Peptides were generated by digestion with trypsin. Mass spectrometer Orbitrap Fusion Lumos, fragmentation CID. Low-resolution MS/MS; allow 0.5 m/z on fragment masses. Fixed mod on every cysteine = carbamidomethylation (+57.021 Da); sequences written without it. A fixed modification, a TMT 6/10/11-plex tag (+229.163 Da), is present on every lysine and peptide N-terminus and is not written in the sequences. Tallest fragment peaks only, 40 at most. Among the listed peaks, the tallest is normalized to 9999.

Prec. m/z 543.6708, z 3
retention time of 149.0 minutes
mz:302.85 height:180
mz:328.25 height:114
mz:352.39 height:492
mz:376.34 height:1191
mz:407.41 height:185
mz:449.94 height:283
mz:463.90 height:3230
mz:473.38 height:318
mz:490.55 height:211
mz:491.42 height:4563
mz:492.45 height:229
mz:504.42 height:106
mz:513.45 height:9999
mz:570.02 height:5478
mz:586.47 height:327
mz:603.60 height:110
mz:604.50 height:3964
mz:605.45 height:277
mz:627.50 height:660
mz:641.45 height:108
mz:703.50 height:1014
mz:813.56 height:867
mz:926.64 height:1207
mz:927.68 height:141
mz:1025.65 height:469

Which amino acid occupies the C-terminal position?
K = lysine.

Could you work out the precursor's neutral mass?
The value is 1627.991 Da, the product of (m/z − 1.00728) and 3.

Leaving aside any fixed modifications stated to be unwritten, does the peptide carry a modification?
Modifications to report: none.

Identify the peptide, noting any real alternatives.
QLVAGDIVLDK [almost certain]

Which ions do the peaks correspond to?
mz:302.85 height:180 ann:none
mz:328.25 height:114 ann:none
mz:352.39 height:492 ann:y_4++
mz:376.34 height:1191 ann:y_1
mz:407.41 height:185 ann:none
mz:449.94 height:283 ann:none
mz:463.90 height:3230 ann:b_7++
mz:473.38 height:318 ann:y_2-H2O
mz:490.55 height:211 ann:none
mz:491.42 height:4563 ann:y_2
mz:492.45 height:229 ann:y_2 M+1
mz:504.42 height:106 ann:none
mz:513.45 height:9999 ann:b_8++
mz:570.02 height:5478 ann:b_9++
mz:586.47 height:327 ann:y_3-H2O
mz:603.60 height:110 ann:none
mz:604.50 height:3964 ann:y_3
mz:605.45 height:277 ann:y_3 M+1
mz:627.50 height:660 ann:none
mz:641.45 height:108 ann:b_4
mz:703.50 height:1014 ann:y_4
mz:813.56 height:867 ann:b_6
mz:926.64 height:1207 ann:b_7
mz:927.68 height:141 ann:b_7 M+1
mz:1025.65 height:469 ann:b_8